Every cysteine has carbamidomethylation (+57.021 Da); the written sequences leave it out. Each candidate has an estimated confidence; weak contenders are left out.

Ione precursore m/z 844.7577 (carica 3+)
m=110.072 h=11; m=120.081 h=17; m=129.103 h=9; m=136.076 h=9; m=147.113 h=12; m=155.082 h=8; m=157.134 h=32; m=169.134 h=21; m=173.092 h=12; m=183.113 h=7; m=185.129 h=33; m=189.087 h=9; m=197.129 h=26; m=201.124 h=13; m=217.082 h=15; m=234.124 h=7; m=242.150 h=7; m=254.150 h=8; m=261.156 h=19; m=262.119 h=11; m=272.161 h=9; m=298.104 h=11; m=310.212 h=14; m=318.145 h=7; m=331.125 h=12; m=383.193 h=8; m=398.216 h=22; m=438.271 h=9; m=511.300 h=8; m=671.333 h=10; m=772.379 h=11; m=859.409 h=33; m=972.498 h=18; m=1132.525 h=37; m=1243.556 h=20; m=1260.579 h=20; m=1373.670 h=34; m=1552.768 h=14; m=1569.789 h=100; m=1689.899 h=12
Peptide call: IASENFTSLPVLQCLSTCLHNK (0.99)
Formula: C109H178N30O35S2
Monoisotopic mass: 2531.2512 Da
Matched intensity: 92%
Order not fixed by the main ion series: I1-A2, E4-L9, P10-V11
Peak labels:
m=110.072 h=11 immonium H; m=120.081 h=17 immonium F; m=129.103 h=9 y(1)-H2O; m=136.076 h=9 ?; m=147.113 h=12 y(1); m=155.082 h=8 ?; m=157.134 h=32 a(2); m=169.134 h=21 int. PV-CO; m=173.092 h=12 ?; m=183.113 h=7 int. SL-H2O; m=185.129 h=33 b(2); m=189.087 h=9 int. TS; m=197.129 h=26 int. PV; m=201.124 h=13 int. SL; m=217.082 h=15 int. SE; m=234.124 h=7 int. NF-CO; m=242.150 h=7 int. LQ; m=254.150 h=8 b(3)-H2O; m=261.156 h=19 y(2); m=262.119 h=11 int. NF; m=272.161 h=9 b(3); m=298.104 h=11 ?; m=310.212 h=14 int. LPV; m=318.145 h=7 ?; m=331.125 h=12 int. SEN; m=383.193 h=8 b(4)-H2O; m=398.216 h=22 y(3); m=438.271 h=9 int. PVLQ; m=511.300 h=8 y(4); m=671.333 h=10 y(5); m=772.379 h=11 y(6); m=859.409 h=33 y(7); m=972.498 h=18 y(8); m=1132.525 h=37 y(9); m=1243.556 h=20 y(10)-NH3; m=1260.579 h=20 y(10); m=1373.670 h=34 y(11); m=1552.768 h=14 y(13)-NH3; m=1569.789 h=100 y(13); m=1689.899 h=12 ?

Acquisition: The study covers Spodoptera frugiperda and Trichoplusia ni. The sample: strain: Sf21; material: cells; extract: tryptic peptides, high pH reversed-phase prefractionated; method: MaxQuant Andromeda peak list, HCD FTMS. Digestion of the proteins employed trypsin. Fragments with a clear isotope pattern were recalculated as singly charged ions.